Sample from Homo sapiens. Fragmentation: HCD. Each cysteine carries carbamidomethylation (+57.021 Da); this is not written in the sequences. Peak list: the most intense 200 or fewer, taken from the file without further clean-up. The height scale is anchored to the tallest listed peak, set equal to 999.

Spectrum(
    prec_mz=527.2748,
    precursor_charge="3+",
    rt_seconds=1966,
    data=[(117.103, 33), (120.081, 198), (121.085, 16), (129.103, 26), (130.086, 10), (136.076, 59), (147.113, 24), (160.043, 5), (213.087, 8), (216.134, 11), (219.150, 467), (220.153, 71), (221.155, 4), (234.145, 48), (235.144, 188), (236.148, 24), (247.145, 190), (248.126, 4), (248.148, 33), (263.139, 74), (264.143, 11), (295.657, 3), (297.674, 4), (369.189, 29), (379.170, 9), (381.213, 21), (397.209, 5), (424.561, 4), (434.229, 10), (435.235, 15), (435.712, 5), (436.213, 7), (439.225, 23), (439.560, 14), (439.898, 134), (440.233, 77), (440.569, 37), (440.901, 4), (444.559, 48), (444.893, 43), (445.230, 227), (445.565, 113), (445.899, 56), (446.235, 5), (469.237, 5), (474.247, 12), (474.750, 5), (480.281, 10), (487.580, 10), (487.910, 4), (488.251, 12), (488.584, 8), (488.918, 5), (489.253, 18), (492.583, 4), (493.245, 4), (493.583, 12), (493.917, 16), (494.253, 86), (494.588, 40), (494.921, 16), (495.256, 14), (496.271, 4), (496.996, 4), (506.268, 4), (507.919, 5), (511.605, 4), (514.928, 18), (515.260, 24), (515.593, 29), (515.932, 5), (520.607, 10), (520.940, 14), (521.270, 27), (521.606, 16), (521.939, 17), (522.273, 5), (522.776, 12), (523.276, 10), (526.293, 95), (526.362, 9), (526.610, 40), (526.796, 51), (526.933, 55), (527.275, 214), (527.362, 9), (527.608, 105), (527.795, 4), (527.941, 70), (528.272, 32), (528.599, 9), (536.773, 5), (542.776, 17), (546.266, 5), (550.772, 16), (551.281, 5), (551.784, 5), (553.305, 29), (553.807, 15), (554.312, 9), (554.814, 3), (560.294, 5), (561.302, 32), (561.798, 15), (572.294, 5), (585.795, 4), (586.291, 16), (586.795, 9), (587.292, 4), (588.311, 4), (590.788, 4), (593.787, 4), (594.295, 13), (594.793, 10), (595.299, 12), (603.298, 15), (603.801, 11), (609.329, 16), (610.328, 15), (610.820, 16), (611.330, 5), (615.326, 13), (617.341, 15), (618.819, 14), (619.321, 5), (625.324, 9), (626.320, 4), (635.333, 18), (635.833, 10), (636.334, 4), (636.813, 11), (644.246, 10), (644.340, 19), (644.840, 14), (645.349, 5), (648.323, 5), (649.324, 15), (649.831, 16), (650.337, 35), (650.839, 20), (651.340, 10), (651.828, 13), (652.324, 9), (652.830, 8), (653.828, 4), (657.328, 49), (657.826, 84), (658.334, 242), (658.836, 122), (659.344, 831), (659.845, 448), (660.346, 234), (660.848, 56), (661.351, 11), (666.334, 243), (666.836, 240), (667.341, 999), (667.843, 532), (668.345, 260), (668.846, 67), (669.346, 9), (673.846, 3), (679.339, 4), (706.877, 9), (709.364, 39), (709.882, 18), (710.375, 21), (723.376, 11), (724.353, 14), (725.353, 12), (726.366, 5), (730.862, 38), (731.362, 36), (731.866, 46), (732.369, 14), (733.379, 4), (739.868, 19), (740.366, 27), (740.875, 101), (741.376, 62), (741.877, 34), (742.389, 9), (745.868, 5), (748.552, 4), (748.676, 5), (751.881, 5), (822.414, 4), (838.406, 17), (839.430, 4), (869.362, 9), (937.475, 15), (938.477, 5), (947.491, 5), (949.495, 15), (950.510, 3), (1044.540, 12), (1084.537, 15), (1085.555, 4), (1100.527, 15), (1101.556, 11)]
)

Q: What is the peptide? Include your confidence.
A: VFPDRPKDEVYSK
ID confidence: confident

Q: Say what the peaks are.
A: 120.08 is imm(F) | 121.09 is imm(F) isotope | 129.10 is y1-H2O | 130.09 is y1-NH3 | 136.08 is imm(Y) | 147.11 is y1 | 213.09 is internal PD | 216.13 is y2-H2O | 219.15 is a2 | 220.15 is a2 isotope | 221.16 is a2 2nd isotope | 234.15 is y2 | 235.14 is internal VY-CO | 236.15 is internal VY-CO isotope | 247.15 is b2 | 248.15 is b2 isotope | 263.14 is internal VY | 264.14 is internal VY isotope | 369.19 is internal PDR | 397.21 is y3 | 445.23 is y11+++ | 445.57 is y11+++ isotope | 445.90 is y11+++ 2nd isotope | 446.24 is y11+++ 3rd isotope | 474.25 is y8-H2O++ | 474.75 is y8-H2O++ isotope | 494.25 is y12+++ | 494.59 is y12+++ isotope | 494.92 is y12+++ 2nd isotope | 495.26 is y12+++ 3rd isotope | 521.27 is parent-H2O+++ | 521.61 is parent-H2O+++ isotope | 521.94 is parent-H2O+++ 2nd isotope | 522.27 is parent-H2O+++ 3rd isotope | 527.28 is parent+++ | 527.61 is parent+++ isotope | 527.94 is parent+++ 2nd isotope | 528.27 is parent+++ 3rd isotope | 542.78 is b9++ | 561.30 is y9++ | 615.33 is b5 | 618.82 is y10++ | 619.32 is y10++ isotope | 625.32 is y5 | 658.33 is y11-H2O++ | 658.84 is y11-H2O++ isotope | 667.34 is y11++ | 667.84 is y11++ isotope | 668.35 is y11++ 2nd isotope | 668.85 is y11++ 3rd isotope | 673.85 is b11++ | 709.36 is internal PDRPKD | 731.87 is y12-H2O++ | 732.37 is y12-H2O++ isotope | 740.88 is y12++ | 741.38 is y12++ isotope | 741.88 is y12++ 2nd isotope | 947.49 is y8-H2O | 1084.54 is b9